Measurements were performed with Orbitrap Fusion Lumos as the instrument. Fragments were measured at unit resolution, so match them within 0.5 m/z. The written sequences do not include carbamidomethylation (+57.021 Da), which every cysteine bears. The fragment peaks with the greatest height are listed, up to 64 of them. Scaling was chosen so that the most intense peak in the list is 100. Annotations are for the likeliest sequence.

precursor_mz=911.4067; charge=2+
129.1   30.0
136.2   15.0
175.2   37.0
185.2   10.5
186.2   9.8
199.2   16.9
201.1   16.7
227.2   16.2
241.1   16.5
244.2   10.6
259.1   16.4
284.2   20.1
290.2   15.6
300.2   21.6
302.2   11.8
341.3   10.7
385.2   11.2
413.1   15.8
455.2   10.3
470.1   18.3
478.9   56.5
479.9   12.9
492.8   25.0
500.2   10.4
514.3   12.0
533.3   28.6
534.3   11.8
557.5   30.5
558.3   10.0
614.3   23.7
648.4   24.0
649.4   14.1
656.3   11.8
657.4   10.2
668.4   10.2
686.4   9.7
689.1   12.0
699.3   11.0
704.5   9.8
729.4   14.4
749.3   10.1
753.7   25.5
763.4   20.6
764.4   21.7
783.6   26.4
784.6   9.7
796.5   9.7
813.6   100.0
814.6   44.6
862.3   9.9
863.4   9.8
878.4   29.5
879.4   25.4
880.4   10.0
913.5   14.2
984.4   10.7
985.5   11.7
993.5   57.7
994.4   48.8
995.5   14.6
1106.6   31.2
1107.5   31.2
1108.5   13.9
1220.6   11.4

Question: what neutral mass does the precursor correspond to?
1820.799 Da, i.e. (m/z − 1.00728) × 2.

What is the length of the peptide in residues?
Its length is 17 residues.

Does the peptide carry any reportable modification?
Yes. The peptide carries the following: phosphorylation on S16.

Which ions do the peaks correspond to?
y3	478.9
y1	175.2
y6	764.4
b3	300.2
y3 isotope	479.9
y2-98	244.2

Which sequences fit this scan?
VSLEGEGLGTDDGLHS[Phospho]R (prob. 90%)

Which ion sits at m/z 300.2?
The peak at m/z 300.2 is b3: the first 3 residues (VSL), charge 1+.